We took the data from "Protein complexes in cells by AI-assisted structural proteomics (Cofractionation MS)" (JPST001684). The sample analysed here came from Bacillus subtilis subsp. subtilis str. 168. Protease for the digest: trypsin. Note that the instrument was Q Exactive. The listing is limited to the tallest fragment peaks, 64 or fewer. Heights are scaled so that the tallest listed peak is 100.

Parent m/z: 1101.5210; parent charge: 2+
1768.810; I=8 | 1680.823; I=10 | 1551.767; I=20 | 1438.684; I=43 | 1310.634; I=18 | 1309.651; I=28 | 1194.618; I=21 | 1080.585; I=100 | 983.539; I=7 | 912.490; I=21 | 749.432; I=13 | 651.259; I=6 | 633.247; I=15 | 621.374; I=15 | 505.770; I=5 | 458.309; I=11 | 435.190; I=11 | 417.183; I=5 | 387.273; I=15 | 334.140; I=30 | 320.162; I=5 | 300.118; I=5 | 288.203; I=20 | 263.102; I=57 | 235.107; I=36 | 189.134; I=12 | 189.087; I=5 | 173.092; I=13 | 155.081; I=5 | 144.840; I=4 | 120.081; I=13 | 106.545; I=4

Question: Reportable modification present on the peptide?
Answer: Yes. Present: methylation on R19.

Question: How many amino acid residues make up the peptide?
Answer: Residue count: 19.

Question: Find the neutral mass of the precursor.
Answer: 2201.027 Da, from (m/z − 1.00728) × 2.

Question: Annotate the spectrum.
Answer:
y9	1080.585
b2	263.102
y12	1438.684
a2	235.107
b3	334.140
y11	1309.651
y7	912.490
y10	1194.618
y2	288.203
y13	1551.767
y3	387.273
b6-H2O	633.247
y5	621.374
y6	749.432
int(AT)	173.092
immonium F	120.081
y1	189.134
y4	458.309
b4	435.190
y14	1680.823
y8	983.539
b6	651.259
b4-H2O	417.183
int(TS)	189.087
int(FAT)	320.162
int(AT-H2O)	155.081

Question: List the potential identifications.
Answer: DFATSELEDNPAYQYAVVR[+14.0157] [90%]